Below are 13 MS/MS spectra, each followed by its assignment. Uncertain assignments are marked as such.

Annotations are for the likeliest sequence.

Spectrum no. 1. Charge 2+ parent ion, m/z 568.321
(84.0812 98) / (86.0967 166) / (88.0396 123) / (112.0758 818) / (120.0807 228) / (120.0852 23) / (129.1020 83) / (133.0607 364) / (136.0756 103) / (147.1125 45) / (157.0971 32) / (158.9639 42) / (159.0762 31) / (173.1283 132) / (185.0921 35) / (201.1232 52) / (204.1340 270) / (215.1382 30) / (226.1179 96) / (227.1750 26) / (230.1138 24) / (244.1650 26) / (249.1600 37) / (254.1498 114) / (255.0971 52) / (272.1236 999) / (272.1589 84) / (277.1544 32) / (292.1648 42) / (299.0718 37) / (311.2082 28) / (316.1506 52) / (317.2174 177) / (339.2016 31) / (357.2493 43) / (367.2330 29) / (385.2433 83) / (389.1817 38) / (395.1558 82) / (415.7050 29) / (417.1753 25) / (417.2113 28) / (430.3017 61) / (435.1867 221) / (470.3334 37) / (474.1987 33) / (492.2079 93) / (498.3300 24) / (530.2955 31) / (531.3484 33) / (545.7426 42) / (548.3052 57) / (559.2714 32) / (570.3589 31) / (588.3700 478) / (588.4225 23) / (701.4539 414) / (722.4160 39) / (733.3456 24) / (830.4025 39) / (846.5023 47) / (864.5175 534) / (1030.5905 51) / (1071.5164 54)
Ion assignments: 147.1125 is y1, 588.3700 is y5, 701.4539 is y6, 864.5175 is y7, 272.1236 is b3, 435.1867 is b4, 129.1020 is y1-H2O, 570.3589 is y5-H2O, 846.5023 is y7-H2O, 417.1753 is b4-H2O, 249.1600 is YL-CO internal, 277.1544 is YL internal, 84.0812 is immonium K-NH3, 86.0967 is immonium L/I, 136.0756 is immonium Y
Putative peptide: AAEYLKEALK
How sure: moderate, 65%
Close rivals: AAELYKEALK [very low, 5%]; another sequence or form [very low, 30%]
The order of two neighbouring residues is in doubt.
Precursor neutral mass: 1134.627 Da

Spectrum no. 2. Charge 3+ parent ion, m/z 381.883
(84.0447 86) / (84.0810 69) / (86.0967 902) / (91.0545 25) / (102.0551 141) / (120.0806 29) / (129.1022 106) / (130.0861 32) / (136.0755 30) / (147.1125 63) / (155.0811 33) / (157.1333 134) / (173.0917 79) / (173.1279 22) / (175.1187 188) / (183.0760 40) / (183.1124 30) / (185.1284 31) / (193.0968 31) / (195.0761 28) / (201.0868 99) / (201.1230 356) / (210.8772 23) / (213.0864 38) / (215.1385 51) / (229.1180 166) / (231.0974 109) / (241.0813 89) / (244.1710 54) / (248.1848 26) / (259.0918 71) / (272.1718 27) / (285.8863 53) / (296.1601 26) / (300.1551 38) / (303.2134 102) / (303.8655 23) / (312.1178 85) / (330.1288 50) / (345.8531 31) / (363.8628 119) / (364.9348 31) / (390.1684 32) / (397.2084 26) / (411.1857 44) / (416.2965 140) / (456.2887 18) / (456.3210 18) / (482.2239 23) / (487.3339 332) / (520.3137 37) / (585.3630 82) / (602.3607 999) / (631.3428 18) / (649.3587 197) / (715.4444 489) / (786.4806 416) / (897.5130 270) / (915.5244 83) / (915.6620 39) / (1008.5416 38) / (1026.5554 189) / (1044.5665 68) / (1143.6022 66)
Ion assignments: 175.1187 is y1, 303.2134 is y2, 416.2965 is y3, 487.3339 is y4, 244.1710 is y4(2+), 602.3607 is y5, 715.4444 is y6, 786.4806 is y7, 915.5244 is y8, 1044.5665 is y9, 229.1180 is b2, 897.5130 is y8-H2O, 1026.5554 is y9-H2O, 411.1857 is b4-H2O, 201.1230 is a2, 157.1333 is AI-CO internal, 173.0917 is EA-CO internal, 183.0760 is EA-H2O internal, 185.1284 is AI internal, 201.0868 is EA internal, 231.0974 is EE-CO internal, 241.0813 is EE-H2O internal, 259.0918 is EE internal, 300.1551 is AID internal, 312.1178 is EEA-H2O internal, 330.1288 is EEA internal, 84.0447 is immonium E-H2O, 84.0810 is immonium K-NH3, 86.0967 is immonium L/I, 102.0551 is immonium E
Putative peptide: VEEAIDALKR
How sure: very high, 99%
Modifications: none
Bond coverage: 9 of 9
Source protein: TPR repeat protein (NCAV_0407, A0A2K5APM4)
Protein positions: 161-170
Precursor neutral mass: 1142.627 Da
Stretches of unproven order: none

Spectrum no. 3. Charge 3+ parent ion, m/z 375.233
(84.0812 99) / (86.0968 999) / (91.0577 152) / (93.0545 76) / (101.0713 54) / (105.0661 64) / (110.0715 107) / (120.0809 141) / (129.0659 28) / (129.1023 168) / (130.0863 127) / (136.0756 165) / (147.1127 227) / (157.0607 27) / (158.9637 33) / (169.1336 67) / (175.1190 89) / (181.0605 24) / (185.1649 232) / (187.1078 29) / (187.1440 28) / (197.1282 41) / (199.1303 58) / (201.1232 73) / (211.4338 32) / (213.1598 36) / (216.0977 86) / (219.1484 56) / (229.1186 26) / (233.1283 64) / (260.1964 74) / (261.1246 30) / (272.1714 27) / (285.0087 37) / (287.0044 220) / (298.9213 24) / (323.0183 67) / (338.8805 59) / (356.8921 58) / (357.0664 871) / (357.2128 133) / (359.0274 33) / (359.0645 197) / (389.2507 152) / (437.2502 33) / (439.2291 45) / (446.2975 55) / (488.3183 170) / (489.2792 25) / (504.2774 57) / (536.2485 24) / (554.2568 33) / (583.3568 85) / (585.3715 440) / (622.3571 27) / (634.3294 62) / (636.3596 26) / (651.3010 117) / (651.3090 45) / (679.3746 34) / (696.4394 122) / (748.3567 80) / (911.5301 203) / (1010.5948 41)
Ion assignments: 147.1127 is y1, 260.1964 is y2, 446.2975 is y4, 583.3568 is y5, 696.4394 is y6, 911.5301 is y8, 1010.5948 is y9, 213.1598 is b2, 129.1023 is y1-H2O, 130.0863 is y1-NH3, 185.1649 is a2, 437.2502 is LHSV internal, 84.0812 is immonium K-NH3, 86.0968 is immonium L/I, 101.0713 is immonium Q, 110.0715 is immonium H
Putative peptide: IVSQLHSVLK
How sure: very high, 99%
Modifications: none
Bond coverage: 7 of 9
Source protein: DUF373 family protein (NCAV_0927, A0A2K5AR73)
Protein positions: 105-114
Precursor neutral mass: 1122.677 Da
Stretches of unproven order: S3-Q4, S7-V8

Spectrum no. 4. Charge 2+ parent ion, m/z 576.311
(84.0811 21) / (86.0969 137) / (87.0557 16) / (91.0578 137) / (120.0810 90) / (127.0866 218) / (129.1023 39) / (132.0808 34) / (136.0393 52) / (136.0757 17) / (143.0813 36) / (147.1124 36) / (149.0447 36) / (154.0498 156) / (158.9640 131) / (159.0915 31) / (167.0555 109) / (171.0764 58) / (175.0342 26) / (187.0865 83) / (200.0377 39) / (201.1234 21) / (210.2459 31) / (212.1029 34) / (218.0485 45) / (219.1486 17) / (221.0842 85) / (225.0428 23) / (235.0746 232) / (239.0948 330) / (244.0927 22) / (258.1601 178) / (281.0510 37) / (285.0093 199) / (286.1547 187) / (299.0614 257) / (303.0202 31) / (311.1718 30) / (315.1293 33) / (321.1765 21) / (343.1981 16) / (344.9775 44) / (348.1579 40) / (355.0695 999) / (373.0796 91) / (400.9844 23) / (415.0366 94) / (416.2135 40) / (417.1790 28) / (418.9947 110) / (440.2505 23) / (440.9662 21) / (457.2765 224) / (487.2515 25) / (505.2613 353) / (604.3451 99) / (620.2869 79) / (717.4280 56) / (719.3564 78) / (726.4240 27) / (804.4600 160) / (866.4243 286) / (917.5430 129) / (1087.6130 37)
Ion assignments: 147.1124 is y1, 457.2765 is y4, 604.3451 is y5, 717.4280 is y6, 804.4600 is y7, 917.5430 is y8, 235.0746 is b2, 348.1579 is b3, 129.1023 is y1-H2O, 343.1981 is y3-NH3, 440.2505 is y4-NH3, 171.0764 is b2-CH4SO, 417.1790 is b4-H2O, 84.0811 is immonium K-NH3, 86.0969 is immonium L/I, 87.0557 is immonium N, 120.0810 is immonium F
Putative peptide: SM[Oxidation]LSIFPNVK
How sure: very high, 99%
Modifications: oxidation on M2
Bond coverage: 6 of 9
Source protein: Putative ubiquinone/menaquinone biosynthesis methyltransferase UbiE (ubiE, A0A2K5APX3)
Protein positions: 69-78
Precursor neutral mass: 1150.607 Da
Stretches of unproven order: S1-M2, P7-V9

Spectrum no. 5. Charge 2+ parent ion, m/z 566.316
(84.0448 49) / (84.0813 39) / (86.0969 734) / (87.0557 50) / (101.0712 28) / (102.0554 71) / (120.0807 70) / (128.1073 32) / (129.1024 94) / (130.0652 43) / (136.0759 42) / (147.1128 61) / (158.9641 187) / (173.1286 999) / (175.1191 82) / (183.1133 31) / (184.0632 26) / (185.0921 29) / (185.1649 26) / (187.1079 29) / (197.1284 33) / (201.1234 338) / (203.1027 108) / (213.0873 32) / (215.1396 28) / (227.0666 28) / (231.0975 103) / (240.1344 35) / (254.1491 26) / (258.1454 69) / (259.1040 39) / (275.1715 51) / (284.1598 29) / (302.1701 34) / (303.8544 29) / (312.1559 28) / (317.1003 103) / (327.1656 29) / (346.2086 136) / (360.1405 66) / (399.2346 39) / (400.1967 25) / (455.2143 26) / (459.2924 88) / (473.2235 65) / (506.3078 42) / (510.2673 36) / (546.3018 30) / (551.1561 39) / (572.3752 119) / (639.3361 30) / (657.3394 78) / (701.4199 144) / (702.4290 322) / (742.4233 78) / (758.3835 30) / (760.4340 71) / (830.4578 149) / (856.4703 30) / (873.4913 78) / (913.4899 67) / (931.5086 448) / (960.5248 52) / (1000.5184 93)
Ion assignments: 147.1128 is y1, 275.1715 is y2, 346.2086 is y3, 459.2924 is y4, 572.3752 is y5, 701.4199 is y6, 830.4578 is y7, 931.5086 is y8, 201.1234 is b2, 302.1701 is b3, 129.1024 is y1-H2O, 258.1454 is y2-NH3, 183.1133 is b2-H2O, 284.1598 is b3-H2O, 173.1286 is a2, 197.1284 is IT-H2O internal, 203.1027 is TE-CO internal, 213.0873 is TE-H2O internal, 215.1396 is IT internal, 231.0975 is TE internal, 360.1405 is TEE internal, 473.2235 is ITEE internal, 84.0448 is immonium E-H2O, 84.0813 is immonium K-NH3, 86.0969 is immonium L/I, 101.0712 is immonium Q, 102.0554 is immonium E
Putative peptide: SITEELLAQK
How sure: very high, 99%
Modifications: none
Bond coverage: 8 of 9
Source protein: Exosortase/archaeosortase family protein (NCAV_0569, A0A2K5AQ47)
Protein positions: 576-585
Precursor neutral mass: 1130.617 Da
Stretches of unproven order: S1-I2

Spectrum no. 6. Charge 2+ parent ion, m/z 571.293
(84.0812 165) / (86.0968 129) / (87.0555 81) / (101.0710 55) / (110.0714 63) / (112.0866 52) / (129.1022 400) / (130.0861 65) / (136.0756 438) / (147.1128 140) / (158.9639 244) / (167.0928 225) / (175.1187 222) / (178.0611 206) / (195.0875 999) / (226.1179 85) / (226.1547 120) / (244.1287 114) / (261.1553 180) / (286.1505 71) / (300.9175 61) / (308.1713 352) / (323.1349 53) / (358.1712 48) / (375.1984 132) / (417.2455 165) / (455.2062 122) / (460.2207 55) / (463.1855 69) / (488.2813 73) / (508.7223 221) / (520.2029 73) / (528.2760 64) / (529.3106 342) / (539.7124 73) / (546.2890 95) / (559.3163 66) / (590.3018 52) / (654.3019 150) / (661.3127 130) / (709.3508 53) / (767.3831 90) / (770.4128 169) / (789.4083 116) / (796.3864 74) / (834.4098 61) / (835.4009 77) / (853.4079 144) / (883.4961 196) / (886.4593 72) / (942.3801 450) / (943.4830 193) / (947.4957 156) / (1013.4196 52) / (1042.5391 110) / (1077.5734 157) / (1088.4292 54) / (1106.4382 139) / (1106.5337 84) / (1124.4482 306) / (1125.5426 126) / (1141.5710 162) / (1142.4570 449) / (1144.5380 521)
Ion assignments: 147.1128 is y1, 261.1553 is y2, 375.1984 is y3, 488.2813 is y4, 559.3163 is y5, 834.4098 is y7, 947.4957 is y8, 195.0875 is b2, 308.1713 is b3, 455.2062 is b4, 654.3019 is b6, 767.3831 is b7, 129.1022 is y1-H2O, 130.0861 is y1-NH3, 244.1287 is y2-NH3, 358.1712 is y3-NH3, 770.4128 is y7-CH4SO, 883.4961 is y8-CH4SO, 590.3018 is b6-CH4SO, 167.0928 is a2, 1141.5710 is prec, 460.2207 is LM[Oxidation]QA internal, 84.0812 is immonium K-NH3, 86.0968 is immonium L/I, 87.0555 is immonium N, 101.0710 is immonium Q, 110.0714 is immonium H
Putative peptide: GHLM[Oxidation]QALNNK
How sure: very high, 99%
Modifications: oxidation on M4
Bond coverage: 8 of 9
Precursor neutral mass: 1140.571 Da
Stretches of unproven order: G1-H2

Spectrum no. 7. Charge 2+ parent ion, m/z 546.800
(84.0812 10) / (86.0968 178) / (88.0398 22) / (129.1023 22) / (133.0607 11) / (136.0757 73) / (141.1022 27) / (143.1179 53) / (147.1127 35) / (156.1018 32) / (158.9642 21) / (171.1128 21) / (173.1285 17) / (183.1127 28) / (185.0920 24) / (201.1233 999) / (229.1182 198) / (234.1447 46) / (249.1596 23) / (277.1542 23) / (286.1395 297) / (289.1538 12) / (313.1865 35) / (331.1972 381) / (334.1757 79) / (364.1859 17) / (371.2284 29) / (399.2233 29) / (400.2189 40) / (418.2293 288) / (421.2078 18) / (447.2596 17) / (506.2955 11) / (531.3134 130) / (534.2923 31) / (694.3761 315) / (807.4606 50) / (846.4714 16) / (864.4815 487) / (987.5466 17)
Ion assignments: 147.1127 is y1, 234.1447 is y2, 331.1972 is y3, 418.2293 is y4, 531.3134 is y5, 694.3761 is y6, 807.4606 is y7, 864.4815 is y8, 229.1182 is b2, 286.1395 is b3, 399.2233 is b4, 129.1023 is y1-H2O, 313.1865 is y3-H2O, 400.2189 is y4-H2O, 846.4714 is y8-H2O, 88.0398 is a1, 201.1233 is a2, 371.2284 is a4, 143.1179 is IG-CO internal, 171.1128 is IG internal, 185.0920 is SP internal, 249.1596 is LY-CO internal, 277.1542 is LY internal, 334.1757 is GLY internal, 364.1859 is YIS internal, 447.2596 is IGLY internal, 84.0812 is immonium K-NH3, 86.0968 is immonium L/I, 136.0757 is immonium Y
Putative peptide: DIGLYISPSK
How sure: very high, 99%
Modifications: none
Bond coverage: 8 of 9
Source protein: Uncharacterized protein (NCAV_1336, A0A2K5AS89)
Protein positions: 392-401
Precursor neutral mass: 1091.585 Da
Stretches of unproven order: D1-I2

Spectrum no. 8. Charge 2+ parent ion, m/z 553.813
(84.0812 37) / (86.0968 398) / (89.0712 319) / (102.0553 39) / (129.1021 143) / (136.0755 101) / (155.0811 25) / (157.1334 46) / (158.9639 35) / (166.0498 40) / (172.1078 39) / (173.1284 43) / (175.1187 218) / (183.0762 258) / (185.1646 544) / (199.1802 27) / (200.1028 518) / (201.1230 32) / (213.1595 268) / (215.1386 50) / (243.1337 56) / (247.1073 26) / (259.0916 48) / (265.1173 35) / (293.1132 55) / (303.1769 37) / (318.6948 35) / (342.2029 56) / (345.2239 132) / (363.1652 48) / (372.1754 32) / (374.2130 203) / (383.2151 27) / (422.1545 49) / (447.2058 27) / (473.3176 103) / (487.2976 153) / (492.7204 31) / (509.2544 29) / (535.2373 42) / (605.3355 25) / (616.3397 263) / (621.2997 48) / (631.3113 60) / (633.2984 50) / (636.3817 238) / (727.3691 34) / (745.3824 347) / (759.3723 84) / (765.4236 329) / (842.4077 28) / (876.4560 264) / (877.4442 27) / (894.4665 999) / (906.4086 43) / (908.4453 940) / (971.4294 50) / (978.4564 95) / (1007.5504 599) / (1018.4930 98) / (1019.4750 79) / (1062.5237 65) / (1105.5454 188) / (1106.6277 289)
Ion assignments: 175.1187 is y1, 345.2239 is y3, 473.3176 is y4, 636.3817 is y5, 318.6948 is y5(2+), 765.4236 is y6, 383.2151 is y6(2+), 894.4665 is y7, 1007.5504 is y8, 213.1595 is b2, 342.2029 is b3, 374.2130 is y6-H2O(2+), 876.4560 is y7-H2O, 877.4442 is y7-NH3, 745.3824 is b6-NH3, 185.1646 is a2, 215.1386 is LE-CO internal, 243.1337 is LE internal, 259.0916 is EE internal, 265.1173 is EY-CO internal, 293.1132 is EY internal, 372.1754 is LEE internal, 422.1545 is EEY internal, 535.2373 is LEEY internal, 84.0812 is immonium K-NH3, 86.0968 is immonium L/I, 102.0553 is immonium E, 136.0755 is immonium Y
Putative peptide: VLEEYKGIR
How sure: very high, 99%
Modifications: none
Bond coverage: 7 of 8
Source protein: A-type ATP synthase subunit I (NCAV_0070, A0A2K5ANQ4)
Protein positions: 125-133
Precursor neutral mass: 1105.611 Da
Stretches of unproven order: G7-I8

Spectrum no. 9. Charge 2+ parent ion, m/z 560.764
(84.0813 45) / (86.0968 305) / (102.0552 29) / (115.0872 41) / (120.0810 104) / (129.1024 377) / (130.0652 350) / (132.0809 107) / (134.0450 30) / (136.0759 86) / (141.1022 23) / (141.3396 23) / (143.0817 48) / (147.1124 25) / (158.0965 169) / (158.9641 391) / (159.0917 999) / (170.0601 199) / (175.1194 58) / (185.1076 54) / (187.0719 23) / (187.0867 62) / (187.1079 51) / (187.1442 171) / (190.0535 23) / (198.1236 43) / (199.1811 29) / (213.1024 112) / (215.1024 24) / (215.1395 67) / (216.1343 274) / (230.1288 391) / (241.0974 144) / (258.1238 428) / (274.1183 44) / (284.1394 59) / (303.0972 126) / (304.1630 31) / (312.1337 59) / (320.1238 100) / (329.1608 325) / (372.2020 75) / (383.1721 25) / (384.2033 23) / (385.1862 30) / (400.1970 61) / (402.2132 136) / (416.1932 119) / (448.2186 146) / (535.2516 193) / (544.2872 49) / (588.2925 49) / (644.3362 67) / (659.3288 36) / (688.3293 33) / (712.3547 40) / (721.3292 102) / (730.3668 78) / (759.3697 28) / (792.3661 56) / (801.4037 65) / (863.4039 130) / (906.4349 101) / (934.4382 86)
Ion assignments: 134.0450 is y1, 320.1238 is y2, 448.2186 is y3, 535.2516 is y4, 721.3292 is y5, 792.3661 is y6, 863.4039 is y7, 934.4382 is y8, 258.1238 is b2, 329.1608 is b3, 400.1970 is b4, 801.4037 is b7, 230.1288 is a2, 372.2020 is a4, 115.0872 is AA-CO internal, 143.0817 is AA internal, 198.1236 is SK-H2O internal, 216.1343 is SK internal, 274.1183 is WS internal, 384.2033 is WSK-H2O internal, 402.2132 is WSK internal, 416.1932 is AAWS internal, 588.2925 is WSKW internal, 84.0813 is immonium K-NH3, 159.0917 is immonium W
Putative peptide: WAAAWSKWD
How sure: very high, 99%
Modifications: none
Bond coverage: 8 of 8
Source protein: Ammonia monooxygenase subunit A (amoA, A0A2I7UGI1)
Protein positions: 209-217
Precursor neutral mass: 1119.513 Da
Stretches of unproven order: none

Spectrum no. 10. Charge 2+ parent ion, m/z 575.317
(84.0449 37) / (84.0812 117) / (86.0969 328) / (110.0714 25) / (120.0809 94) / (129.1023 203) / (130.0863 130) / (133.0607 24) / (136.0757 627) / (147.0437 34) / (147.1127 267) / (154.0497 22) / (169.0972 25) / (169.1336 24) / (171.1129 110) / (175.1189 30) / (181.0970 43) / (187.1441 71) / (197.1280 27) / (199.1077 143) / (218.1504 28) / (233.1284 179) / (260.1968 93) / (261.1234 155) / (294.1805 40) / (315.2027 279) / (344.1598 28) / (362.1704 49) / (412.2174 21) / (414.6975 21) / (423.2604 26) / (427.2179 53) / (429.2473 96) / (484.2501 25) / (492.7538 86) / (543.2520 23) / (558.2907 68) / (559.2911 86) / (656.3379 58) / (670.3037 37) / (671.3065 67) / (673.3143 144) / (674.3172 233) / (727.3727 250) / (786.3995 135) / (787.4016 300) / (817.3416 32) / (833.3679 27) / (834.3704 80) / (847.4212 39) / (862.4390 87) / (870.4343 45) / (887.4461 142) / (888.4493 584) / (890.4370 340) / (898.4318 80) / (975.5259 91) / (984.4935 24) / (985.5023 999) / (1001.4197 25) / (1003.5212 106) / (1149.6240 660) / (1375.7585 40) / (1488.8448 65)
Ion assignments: 147.1127 is y1, 260.1968 is y2, 423.2604 is y3, 543.2520 is b5, 656.3379 is b6, 727.3727 is b7, 890.4370 is b8, 1003.5212 is b9, 129.1023 is y1-H2O, 130.0863 is y1-NH3, 985.5023 is b9-H2O, 862.4390 is a8, 975.5259 is a9, 1149.6240 is prec, 84.0449 is immonium E-H2O, 84.0812 is immonium K-NH3, 86.0969 is immonium L/I, 136.0757 is immonium Y
Putative peptide: ARDEAIAYLK
How sure: very high, 99%
Modifications: none
Bond coverage: 5 of 9
Source protein: DUF1512 domain-containing protein (NCAV_1076, A0A2K5ARH6)
Protein positions: 87-96
Precursor neutral mass: 1148.619 Da
Stretches of unproven order: A1-A5

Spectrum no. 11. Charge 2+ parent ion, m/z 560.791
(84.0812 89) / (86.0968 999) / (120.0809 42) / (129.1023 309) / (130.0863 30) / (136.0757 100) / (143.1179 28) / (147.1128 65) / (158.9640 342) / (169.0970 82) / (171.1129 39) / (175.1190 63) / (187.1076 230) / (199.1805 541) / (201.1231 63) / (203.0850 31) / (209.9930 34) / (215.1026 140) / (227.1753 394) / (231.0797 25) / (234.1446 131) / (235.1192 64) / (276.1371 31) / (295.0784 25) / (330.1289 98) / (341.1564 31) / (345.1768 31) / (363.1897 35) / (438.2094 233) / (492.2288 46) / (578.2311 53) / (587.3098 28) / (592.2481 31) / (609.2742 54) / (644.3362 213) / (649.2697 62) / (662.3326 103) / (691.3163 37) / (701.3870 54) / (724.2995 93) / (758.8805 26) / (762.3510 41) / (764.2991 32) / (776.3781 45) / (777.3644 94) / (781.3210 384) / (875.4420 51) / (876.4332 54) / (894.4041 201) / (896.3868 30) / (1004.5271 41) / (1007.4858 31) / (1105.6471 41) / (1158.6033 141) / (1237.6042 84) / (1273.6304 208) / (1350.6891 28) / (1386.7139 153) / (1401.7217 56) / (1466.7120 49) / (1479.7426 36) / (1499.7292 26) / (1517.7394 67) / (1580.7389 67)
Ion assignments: 147.1128 is y1, 234.1446 is y2, 363.1897 is y3, 894.4041 is y8, 1007.4858 is y9, 227.1753 is b2, 129.1023 is y1-H2O, 130.0863 is y1-NH3, 345.1768 is y3-H2O, 199.1805 is a2, 84.0812 is immonium K-NH3, 86.0968 is immonium L/I
Putative peptide: LLMGM[Oxidation]PVESK
How sure: moderate, 70%
Close rivals: LLM[Oxidation]GMPVESK [very low, 25%]
The doubt is over which residue is modified.
Source protein: Anhydromevalonate phosphate decarboxylase (NCAV_0139, A0A2K5AP11)
Protein positions: 302-311
Precursor neutral mass: 1119.567 Da

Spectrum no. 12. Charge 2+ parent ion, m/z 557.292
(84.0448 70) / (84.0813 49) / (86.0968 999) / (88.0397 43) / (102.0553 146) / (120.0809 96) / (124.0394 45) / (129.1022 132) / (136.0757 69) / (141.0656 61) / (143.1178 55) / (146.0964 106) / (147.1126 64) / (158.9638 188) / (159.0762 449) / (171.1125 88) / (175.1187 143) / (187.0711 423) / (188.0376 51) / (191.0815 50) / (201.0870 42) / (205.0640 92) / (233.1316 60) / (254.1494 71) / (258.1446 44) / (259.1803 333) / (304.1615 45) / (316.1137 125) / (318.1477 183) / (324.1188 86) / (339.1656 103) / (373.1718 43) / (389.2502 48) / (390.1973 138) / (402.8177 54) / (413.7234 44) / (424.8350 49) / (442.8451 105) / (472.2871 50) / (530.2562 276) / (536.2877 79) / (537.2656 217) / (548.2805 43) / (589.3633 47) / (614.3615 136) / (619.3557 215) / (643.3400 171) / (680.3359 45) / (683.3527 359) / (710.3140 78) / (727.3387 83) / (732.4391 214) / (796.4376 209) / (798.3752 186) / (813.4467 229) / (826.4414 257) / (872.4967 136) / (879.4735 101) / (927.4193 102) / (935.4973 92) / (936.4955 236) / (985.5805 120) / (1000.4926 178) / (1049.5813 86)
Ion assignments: 175.1187 is y1, 389.2502 is y3, 536.2877 is y4, 683.3527 is y5, 796.4376 is y6, 1000.4926 is y8, 171.1125 is b2, 318.1477 is b3, 472.2871 is y4-CH4SO, 619.3557 is y5-CH4SO, 732.4391 is y6-CH4SO, 879.4735 is y7-CH4SO, 936.4955 is y8-CH4SO, 254.1494 is b3-CH4SO, 143.1178 is a2, 86.0968 is immonium L/I, 120.0809 is immonium F
Putative peptide: IGM[Oxidation]IFM[Oxidation]LTR
How sure: very high, 99%
Modifications: oxidation on M3 and oxidation on M6
Bond coverage: 7 of 8
Source protein: PH domain-containing protein (NCAV_0462, A0A2K5APT8)
Protein positions: 58-66
Precursor neutral mass: 1112.569 Da
Stretches of unproven order: L7-T8

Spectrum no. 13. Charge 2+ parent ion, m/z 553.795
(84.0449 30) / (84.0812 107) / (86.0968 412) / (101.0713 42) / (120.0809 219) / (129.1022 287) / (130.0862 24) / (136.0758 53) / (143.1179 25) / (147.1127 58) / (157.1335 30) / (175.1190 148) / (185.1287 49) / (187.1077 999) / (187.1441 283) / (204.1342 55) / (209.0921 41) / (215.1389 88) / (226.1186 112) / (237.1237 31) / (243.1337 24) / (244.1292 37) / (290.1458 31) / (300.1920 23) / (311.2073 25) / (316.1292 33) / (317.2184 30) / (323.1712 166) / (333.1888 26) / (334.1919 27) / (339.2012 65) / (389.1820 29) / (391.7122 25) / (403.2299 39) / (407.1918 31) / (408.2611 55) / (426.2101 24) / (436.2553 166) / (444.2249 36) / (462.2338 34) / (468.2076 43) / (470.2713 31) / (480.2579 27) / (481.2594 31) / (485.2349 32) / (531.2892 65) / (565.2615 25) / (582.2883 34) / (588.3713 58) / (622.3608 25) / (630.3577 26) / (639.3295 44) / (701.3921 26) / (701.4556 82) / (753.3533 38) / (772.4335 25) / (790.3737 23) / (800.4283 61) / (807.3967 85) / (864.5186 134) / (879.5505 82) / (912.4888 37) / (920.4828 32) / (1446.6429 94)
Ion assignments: 187.1077 is y2, 300.1920 is y3, 622.3608 is y6, 185.1287 is b2, 485.2349 is b5, 582.2883 is b6, 807.3967 is b8, 920.4828 is b9, 468.2076 is b5-NH3, 565.2615 is b6-NH3, 790.3737 is b8-NH3, 157.1335 is a2, 323.1712 is PPQ internal, 339.2012 is PQI internal, 436.2553 is PPQI internal, 84.0449 is immonium Q-NH3, 86.0968 is immonium L/I, 101.0713 is immonium Q
Putative peptide: IAADNPPQIPA
How sure: very high, 99%
Modifications: none
Bond coverage: 5 of 10
Source protein: Uncharacterized protein (NCAV_0301, A0A2K5APD3)
Protein positions: 157-167
Precursor neutral mass: 1105.575 Da
Stretches of unproven order: I1-A2, A3-N5, P7-Q8, P10-A11

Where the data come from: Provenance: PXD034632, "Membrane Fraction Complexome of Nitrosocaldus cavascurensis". The biological source of the sample is Candidatus Nitrosocaldus cavascurensis. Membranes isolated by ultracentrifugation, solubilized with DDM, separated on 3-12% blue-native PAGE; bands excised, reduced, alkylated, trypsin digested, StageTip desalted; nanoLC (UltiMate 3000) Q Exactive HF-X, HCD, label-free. The peptides come from proteins digested with trypsin. Fragment m/z values are singly charged equivalents where a charge could be assigned, and as recorded otherwise.